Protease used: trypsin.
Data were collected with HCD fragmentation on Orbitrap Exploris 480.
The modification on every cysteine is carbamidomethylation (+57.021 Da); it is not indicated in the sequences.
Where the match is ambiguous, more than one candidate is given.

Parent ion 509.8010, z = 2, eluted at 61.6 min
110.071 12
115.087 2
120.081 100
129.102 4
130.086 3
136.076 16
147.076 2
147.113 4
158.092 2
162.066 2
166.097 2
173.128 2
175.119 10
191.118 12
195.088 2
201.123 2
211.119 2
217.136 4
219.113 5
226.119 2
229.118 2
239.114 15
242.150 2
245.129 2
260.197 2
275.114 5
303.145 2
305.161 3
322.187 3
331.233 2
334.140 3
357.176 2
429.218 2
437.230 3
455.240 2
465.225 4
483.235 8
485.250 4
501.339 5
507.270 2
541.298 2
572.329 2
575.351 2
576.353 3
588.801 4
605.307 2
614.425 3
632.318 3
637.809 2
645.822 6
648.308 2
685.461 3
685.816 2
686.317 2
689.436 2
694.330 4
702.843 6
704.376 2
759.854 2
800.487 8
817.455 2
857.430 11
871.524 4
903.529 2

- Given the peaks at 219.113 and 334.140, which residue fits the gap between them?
  A gap of 115.027 fits aspartate (D), residue mass 115.027.

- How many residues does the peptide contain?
  Peptide length = 10 residues.

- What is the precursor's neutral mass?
  Multiplying (m/z − 1.00728) by 2 gives a neutral mass of 1017.587 Da.

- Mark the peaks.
  147.113 y1 +K, 260.197 y2 +I, 331.233 y3 +A, 501.339 y5 +GL, 614.425 y6 +I, 685.461 y7 +A, 800.487 y8 +D, 871.524 y9 +A, 219.113 b2 +FA, 334.140 b3 +D, 129.102 y1-H2O, 130.086 y1-NH3, 191.118 a2, 242.150 int. AIG, 357.176 int. DAIG, 120.081 Imm-F

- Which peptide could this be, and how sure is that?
  FADAIGLAIK (near certain)
Apparently also in the isolation window: HTPFFNNYRPQFYFR (4+), giving 175.119 y1, 239.114 b2, 322.187 y2, 483.235 b4, 485.250 y3, 632.318 y4, 857.430 y6